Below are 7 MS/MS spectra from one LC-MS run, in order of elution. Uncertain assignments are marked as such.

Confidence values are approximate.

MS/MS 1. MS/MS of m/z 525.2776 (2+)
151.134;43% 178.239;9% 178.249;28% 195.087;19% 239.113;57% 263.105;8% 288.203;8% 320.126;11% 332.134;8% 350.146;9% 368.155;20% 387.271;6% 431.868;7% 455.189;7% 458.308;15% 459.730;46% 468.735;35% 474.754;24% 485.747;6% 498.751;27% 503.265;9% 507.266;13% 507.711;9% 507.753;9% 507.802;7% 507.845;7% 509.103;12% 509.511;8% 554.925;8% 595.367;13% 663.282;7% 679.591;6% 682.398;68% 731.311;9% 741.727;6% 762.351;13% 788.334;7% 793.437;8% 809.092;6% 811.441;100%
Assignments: {"288.203": "y2 +RL", "387.271": "y3 +V", "458.308": "y4 +A", "595.367": "y5 +H", "682.398": "y6 +S", "811.441": "y7 +E", "474.754": "y8 2+ +H", "239.113": "b2 +TH", "368.155": "b3 +E", "455.189": "b4 +S", "663.282": "b6 +HA", "762.351": "b7 +V", "459.730": "b8 2+ +R", "793.437": "y7-H2O", "350.146": "b3-H2O"}
Sequence: THESHAVRL - 0.99

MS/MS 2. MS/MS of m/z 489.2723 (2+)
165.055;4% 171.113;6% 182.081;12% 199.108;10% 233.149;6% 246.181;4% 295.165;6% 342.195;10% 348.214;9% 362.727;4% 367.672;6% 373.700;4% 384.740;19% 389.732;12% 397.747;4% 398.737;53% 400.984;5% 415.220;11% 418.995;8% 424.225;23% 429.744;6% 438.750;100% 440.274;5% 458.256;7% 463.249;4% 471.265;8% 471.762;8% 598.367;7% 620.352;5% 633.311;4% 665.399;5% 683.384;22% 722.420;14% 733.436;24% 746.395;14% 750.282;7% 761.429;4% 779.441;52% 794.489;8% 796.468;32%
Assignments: {"182.081": "y1 +Y", "295.165": "y2 +I", "665.399": "y5 +TRI", "722.420": "y6 +G", "779.441": "y7 +G", "438.750": "y8 2+ +P", "199.108": "b2 +TP", "683.384": "b7", "342.195": "b7 2+", "796.468": "b8 +I", "398.737": "b8 2+", "761.429": "y7-H2O", "429.744": "y8-H2O 2+", "389.732": "b8-H2O 2+", "171.113": "a2"}
Sequence: TPGGTRIIY - 0.99

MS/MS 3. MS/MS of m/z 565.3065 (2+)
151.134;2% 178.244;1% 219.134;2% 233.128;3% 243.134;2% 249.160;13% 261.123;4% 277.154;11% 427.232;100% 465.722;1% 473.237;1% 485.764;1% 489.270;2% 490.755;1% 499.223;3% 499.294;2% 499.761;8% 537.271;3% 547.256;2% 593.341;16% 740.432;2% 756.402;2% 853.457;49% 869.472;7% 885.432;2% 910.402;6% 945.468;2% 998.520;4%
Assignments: {"740.432": "b6", "869.472": "b7 +E", "998.520": "b8 +E", "499.761": "b8 2+", "243.134": "y2-H2O", "885.432": "y7-H2O", "490.755": "b8-H2O 2+"}
Sequence: ILREDLEEL - 0.90
Another precursor seems to contribute: YLPYPIHQV (2+, m/z 565.30): b2 277.154, b4 537.271, y5 593.341, y6 756.402, y7 853.457

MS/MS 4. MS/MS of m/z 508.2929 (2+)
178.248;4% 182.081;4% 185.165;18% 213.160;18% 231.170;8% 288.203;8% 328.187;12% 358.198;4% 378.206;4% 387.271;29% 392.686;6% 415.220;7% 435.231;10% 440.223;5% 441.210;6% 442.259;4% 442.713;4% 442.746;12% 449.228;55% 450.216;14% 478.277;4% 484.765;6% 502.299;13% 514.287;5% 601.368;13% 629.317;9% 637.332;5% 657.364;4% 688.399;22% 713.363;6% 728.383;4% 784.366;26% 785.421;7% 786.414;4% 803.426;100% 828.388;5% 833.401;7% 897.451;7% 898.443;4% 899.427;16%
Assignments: {"288.203": "y2 +RL", "387.271": "y3 +V", "502.299": "y4 +D", "601.368": "y5 +V", "688.399": "y6 +S", "803.426": "y7 +D", "213.160": "b2 +VL", "328.187": "b3 +D", "415.220": "b4 +S", "514.287": "b5 +V", "629.317": "b6 +D", "728.383": "b7 +V", "442.746": "b8 2+ +R", "785.421": "y7-H2O", "185.165": "a2"}
Sequence: VLDSVDVRL - 0.99
Another precursor seems to contribute: SLHDAIM(ox)IV (2+, m/z 507.77): y2 231.170, y3 378.206, b6 637.332, b7 784.366, b8 897.451

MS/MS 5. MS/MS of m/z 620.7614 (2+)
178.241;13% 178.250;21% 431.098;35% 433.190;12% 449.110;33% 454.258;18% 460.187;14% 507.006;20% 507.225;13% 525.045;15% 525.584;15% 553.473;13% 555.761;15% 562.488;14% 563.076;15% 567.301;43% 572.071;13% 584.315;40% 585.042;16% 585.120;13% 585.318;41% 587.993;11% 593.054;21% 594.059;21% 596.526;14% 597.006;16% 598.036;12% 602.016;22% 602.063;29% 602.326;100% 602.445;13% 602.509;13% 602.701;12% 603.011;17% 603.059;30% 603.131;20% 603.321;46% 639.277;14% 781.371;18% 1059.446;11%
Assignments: {"639.277": "b5", "1059.446": "b9"}
Sequence: SPYYQGFESY - 0.60

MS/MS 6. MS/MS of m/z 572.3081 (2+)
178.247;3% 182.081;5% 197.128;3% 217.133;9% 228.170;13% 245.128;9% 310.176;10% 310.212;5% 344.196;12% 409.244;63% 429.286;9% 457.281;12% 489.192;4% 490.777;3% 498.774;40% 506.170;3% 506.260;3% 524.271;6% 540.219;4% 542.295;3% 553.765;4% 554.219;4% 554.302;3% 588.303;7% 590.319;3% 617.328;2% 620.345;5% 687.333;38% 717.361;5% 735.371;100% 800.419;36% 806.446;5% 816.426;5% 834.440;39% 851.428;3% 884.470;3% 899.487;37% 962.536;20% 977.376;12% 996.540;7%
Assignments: {"182.081": "y1 +Y", "310.176": "y2 +K", "409.244": "y3 +V", "524.271": "y4 +D", "687.333": "y5 +Y", "800.419": "y6 +I", "899.487": "y7 +V", "996.540": "y8 +P", "498.774": "y8 2+", "245.128": "b2 +FP", "344.196": "b3 +V", "457.281": "b4 +I", "620.345": "b5 +Y", "735.371": "b6 +D", "834.440": "b7 +V", "962.536": "b8 +K", "506.260": "y4-H2O", "717.361": "b6-H2O", "816.426": "b7-H2O", "217.133": "a2", "429.286": "a4", "806.446": "a7", "197.128": "PV internal", "228.170": "VK internal", "310.212": "PVI internal", "588.303": "PVIYD internal"}
Sequence: FPVIYDVKY - 0.99

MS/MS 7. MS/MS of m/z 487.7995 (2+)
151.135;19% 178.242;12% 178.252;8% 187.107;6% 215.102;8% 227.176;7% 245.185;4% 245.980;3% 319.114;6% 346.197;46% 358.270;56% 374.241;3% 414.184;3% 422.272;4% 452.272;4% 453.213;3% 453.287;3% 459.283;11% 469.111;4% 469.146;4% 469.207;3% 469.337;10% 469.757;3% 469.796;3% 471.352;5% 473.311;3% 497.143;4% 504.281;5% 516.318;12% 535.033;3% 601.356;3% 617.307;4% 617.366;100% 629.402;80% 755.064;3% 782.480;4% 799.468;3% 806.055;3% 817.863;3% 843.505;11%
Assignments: {"346.197": "y3 +DVL", "459.283": "y4 +L", "601.356": "y6 +AA", "374.241": "b3 +FLI", "516.318": "b5 +AA", "629.402": "b6 +L", "843.505": "b8 +DV"}
Sequence: FLIAALDVL - 0.99

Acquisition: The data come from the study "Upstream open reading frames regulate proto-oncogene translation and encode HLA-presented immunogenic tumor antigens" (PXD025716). Taxonomy: Homo sapiens. Sample conditions: material: CD34-enriched hematopoietic progenitor cells from mobilized blood; clinical group: benign (no hematological malignancy); extract: HLA class I peptides (W6/32 immunoaffinity); method: nano-LC-MS/MS, Orbitrap Fusion Lumos, CID, positive. The peptides were analyzed without enzymatic digestion. MS2 fragmentation method: CID.